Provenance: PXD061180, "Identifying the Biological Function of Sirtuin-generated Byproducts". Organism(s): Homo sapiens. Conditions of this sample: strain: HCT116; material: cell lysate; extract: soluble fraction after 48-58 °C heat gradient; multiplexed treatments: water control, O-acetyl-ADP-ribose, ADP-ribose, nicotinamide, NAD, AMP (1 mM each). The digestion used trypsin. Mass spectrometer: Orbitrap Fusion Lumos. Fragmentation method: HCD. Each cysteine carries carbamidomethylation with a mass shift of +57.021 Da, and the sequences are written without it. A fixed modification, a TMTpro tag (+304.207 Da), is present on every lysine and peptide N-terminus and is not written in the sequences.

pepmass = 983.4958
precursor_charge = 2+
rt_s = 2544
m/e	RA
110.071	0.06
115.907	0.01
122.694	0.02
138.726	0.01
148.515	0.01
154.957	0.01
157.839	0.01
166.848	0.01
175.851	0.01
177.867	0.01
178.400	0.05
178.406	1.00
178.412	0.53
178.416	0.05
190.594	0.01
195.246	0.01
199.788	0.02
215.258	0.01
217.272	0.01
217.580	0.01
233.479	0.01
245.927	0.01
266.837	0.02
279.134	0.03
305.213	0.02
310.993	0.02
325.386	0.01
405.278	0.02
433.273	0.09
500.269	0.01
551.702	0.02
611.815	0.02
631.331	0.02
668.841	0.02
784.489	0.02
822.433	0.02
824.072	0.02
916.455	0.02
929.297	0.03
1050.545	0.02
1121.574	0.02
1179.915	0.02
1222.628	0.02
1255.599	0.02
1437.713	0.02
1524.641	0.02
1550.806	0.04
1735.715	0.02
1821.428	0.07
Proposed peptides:
1. QPEYLDATGGTLHPY - 0.90
Modifications: only the fixed ones
Error: -1.7 ppm
Share of listed intensity explained: 15%
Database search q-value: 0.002
Protein match: Chromodomain-helicase-DNA-binding protein 4 (CHD4, Q14839)
Species: Homo sapiens
Peptide ends: one end was not made by the enzyme
Interpreted peaks: y2 279.134, y9 916.455, b1 433.273, b4 822.433, b6 1050.545, b7 1121.574, b8 1222.628, b11 1437.713, b12 1550.806, a1 405.278, H immonium 110.071, whole tag 305.213